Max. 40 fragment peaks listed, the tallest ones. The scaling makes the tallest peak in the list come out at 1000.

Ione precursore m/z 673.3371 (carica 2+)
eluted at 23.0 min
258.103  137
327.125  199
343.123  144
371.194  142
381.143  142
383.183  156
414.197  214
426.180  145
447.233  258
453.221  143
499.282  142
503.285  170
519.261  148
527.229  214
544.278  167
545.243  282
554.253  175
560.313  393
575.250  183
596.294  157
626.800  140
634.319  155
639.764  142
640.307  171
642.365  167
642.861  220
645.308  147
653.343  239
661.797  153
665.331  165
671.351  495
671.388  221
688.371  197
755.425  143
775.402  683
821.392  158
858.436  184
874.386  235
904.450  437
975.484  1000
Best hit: LEQAESQLANSR (firm)
Modified residues: none
Chemical formula: C54H92N18O22
Monoisotopic mass: 1344.6634 Da
Precursor error: -2.8 ppm
Matched intensity: 41%
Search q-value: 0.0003
Residues whose order the peaks leave open: L1-Q3, A9-R12
Peak annotations: 371.19 (b3); 447.23 (y4); 554.25 (b5-NH3); 560.31 (y5); 671.35 (y6-NH3); 688.37 (y6); 775.40 (y7); 904.45 (y8); 975.48 (y9)

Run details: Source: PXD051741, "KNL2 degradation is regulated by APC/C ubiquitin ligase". The material is from Arabidopsis thaliana. The proteins had been digested by trypsin. MS/MS acquired on maXis.